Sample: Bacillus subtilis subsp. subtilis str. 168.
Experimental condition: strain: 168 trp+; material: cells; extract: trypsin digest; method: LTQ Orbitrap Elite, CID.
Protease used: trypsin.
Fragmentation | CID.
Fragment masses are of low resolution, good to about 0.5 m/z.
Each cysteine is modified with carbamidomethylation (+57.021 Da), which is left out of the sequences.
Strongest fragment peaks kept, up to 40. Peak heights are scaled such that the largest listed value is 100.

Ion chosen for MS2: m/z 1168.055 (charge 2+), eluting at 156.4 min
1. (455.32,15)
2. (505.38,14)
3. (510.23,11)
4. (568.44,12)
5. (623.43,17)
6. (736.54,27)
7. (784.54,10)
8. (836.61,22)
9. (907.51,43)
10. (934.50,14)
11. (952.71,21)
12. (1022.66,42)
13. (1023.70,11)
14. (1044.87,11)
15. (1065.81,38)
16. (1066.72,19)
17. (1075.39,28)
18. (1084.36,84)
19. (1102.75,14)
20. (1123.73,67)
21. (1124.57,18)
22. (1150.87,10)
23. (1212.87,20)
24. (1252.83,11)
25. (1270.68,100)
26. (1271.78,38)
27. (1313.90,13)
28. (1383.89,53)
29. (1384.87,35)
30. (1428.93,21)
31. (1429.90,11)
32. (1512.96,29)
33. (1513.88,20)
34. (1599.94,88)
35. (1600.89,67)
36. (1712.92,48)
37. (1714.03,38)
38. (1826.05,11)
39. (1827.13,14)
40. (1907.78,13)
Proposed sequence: PAPEDIISELFTDASEDLMNK
Estimated confidence: very strong, 99%
Mods: none | Elemental formula: C101H159N23O38S | Explained intensity: 91% | Bond coverage: 12 of 20 | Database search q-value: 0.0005 | Taxon: Bacillus subtilis | Neutral mass: 2334.095 Da
Ion assignments: 505.38 [y4]; 623.43 [b6]; 736.54 [b7]; 836.61 [y7]; 907.51 [y8]; 952.71 [b9]; 1022.66 [y9]; 1023.70 [y9 M+1]; 1065.81 [b10]; 1066.72 [b10 M+1]; 1075.39 [y19-H2O++]; 1084.36 [y19++]; 1123.73 [y10]; 1124.57 [y10 M+1]; 1212.87 [b11]; 1252.83 [y11-H2O]; 1270.68 [y11]; 1271.78 [y11 M+1]; 1313.90 [b12]; 1383.89 [y12]; 1384.87 [y12 M+1]; 1428.93 [b13]; 1429.90 [b13 M+1]; 1512.96 [y13]; 1513.88 [y13 M+1]; 1599.94 [y14]; 1600.89 [y14 M+1]; 1712.92 [y15]; 1714.03 [y15 M+1]; 1826.05 [y16]; 1827.13 [y16 M+1]